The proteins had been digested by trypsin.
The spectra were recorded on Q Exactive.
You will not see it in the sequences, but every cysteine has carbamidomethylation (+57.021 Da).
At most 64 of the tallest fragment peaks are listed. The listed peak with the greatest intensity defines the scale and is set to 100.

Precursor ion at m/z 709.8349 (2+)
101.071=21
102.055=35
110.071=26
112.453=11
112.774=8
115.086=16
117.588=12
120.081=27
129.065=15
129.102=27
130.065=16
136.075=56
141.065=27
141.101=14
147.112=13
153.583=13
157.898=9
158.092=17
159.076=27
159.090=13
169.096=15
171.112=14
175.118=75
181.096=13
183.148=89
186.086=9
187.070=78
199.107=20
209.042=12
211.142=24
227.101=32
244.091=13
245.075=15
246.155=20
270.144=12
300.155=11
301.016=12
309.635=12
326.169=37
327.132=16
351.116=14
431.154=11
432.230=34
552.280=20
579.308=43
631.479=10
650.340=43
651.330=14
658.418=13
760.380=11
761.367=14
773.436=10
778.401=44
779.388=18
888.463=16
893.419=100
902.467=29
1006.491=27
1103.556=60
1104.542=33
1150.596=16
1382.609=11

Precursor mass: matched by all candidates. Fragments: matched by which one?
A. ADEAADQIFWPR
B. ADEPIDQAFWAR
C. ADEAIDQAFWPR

Option B. Totals of matched b and y ions: 4 for A, 11 for B and 4 for C.

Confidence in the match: 0.99
Marked peaks:
- Q immonium, 101.07
- E immonium, 102.06
- F immonium, 120.08
- y1-17, 158.09
- a2, 159.08
- W immonium, 159.09
- y1, 175.12
- internal-PI-28, 183.15
- b2, 187.07
- internal-EP-28, 199.11
- internal-PI, 211.14
- internal-EP, 227.10
- internal-DQ, 244.09
- internal-DE, 245.08
- y2, 246.16
- internal-PID, 326.17
- y3, 432.23
- y9^2+, 552.28
- y4, 579.31
- y5, 650.34
- y6-17, 761.37
- y6, 778.40
- y7, 893.42
- y8, 1006.49
- y9, 1103.56